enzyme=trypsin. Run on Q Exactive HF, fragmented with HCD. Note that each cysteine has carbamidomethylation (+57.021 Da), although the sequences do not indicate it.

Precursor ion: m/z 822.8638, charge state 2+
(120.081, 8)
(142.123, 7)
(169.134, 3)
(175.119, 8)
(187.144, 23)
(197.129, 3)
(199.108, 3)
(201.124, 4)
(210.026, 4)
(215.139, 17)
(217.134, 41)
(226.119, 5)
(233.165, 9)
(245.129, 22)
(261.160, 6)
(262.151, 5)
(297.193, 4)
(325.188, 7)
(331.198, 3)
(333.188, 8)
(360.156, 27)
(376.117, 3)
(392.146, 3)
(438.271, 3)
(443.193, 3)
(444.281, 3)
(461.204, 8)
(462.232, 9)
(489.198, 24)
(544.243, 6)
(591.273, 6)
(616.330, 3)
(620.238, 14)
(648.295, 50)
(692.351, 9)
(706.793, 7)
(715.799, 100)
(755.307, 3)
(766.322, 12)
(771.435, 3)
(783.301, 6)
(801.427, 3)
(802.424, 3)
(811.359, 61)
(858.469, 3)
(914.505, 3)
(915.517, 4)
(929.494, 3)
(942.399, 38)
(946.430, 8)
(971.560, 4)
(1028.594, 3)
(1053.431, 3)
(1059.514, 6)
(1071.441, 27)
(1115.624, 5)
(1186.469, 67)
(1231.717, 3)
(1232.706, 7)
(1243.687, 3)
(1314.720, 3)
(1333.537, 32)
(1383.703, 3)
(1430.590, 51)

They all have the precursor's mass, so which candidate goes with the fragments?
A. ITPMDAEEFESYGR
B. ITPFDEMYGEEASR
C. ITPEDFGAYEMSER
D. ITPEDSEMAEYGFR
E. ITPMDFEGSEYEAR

B.

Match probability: 99%
Peak labels: 120.08 is Imm-F | 175.12 is y1 | 187.14 is a2 | 197.13 is b2-H2O | 199.11 is int TP | 215.14 is b2 | 217.13 is int PF-CO | 245.13 is int PF | 262.15 is y2 | 333.19 is y3 | 360.16 is int PFD | 376.12 is int DEM | 392.15 is int FDE | 461.20 is int TPFD | 462.23 is y4 | 489.20 is int PFDE | 591.27 is y5 | 620.24 is int PFDEM | 648.30 is y6 | 706.79 is y12-H2O 2+ | 715.80 is y12 2+ | 766.32 is y13 2+ | 783.30 is int PFDEMY | 811.36 is y7 | 942.40 is y8 | 1053.43 is y9-H2O | 1071.44 is y9 | 1186.47 is y10 | 1333.54 is y11 | 1430.59 is y12